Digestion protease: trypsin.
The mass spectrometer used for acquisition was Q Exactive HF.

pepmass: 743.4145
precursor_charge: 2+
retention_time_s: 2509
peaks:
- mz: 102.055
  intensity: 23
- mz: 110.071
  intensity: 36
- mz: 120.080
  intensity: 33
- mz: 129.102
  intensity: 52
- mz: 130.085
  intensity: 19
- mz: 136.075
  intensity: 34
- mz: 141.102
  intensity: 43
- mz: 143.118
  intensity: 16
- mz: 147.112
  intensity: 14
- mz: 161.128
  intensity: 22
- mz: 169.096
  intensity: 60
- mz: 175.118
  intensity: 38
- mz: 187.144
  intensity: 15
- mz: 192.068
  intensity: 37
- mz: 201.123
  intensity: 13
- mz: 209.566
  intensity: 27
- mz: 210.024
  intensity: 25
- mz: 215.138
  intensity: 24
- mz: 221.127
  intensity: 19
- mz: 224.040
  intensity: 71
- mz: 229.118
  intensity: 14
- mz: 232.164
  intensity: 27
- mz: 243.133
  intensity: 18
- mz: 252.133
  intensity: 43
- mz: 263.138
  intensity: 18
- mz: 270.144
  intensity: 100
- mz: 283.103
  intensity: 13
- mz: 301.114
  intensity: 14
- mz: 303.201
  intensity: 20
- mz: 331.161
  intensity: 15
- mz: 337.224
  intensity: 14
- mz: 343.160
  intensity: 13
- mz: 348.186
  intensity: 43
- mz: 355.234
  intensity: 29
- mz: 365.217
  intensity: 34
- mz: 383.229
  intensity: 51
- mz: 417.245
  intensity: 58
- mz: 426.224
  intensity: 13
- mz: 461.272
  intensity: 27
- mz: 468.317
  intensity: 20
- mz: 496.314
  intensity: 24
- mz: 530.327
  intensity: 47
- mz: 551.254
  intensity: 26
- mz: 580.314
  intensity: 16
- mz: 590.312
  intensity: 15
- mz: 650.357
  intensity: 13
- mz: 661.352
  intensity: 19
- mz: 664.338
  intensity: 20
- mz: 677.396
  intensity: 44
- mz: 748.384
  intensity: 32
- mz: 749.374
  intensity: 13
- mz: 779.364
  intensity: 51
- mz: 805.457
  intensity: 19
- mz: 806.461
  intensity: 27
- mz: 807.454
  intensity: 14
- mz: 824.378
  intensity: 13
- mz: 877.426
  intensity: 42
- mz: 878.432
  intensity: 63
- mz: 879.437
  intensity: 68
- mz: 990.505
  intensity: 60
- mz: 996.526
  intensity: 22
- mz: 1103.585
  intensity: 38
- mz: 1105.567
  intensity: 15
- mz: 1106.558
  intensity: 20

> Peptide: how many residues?
Length: 14 residues.

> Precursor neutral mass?
The calculation (m/z − 1.00728) × 2 returns 1484.814 Da.

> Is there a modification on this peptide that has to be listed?
Modifications to report: none.

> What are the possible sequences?
PATLLLESAEINSK
Confidence: high, 99%

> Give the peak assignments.
102.055 (immonium E), 129.102 (y1-H2O), 130.085 (y1-NH3), 141.102 (a2), 147.112 (y1), 169.096 (b2), 252.133 (b3-H2O), 270.144 (b3), 331.161 (y3-NH3), 348.186 (y3), 355.234 (a4), 365.217 (b4-H2O), 383.229 (b4), 461.272 (y4), 468.317 (a5), 496.314 (b5), 590.312 (y5), 650.357 (y12-H2O++), 661.352 (y6), 748.384 (y7), 807.454 (b8-H2O), 877.426 (y8), 990.505 (y9), 1103.585 (y10)

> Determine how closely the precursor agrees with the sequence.
Since the calculated m/z is 743.4116, the error works out to +3.9 ppm.

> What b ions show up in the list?
b2, b3, b4 and b5.

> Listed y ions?
y1, y3, y4, y5, y6, y7, y8, y9 and y10.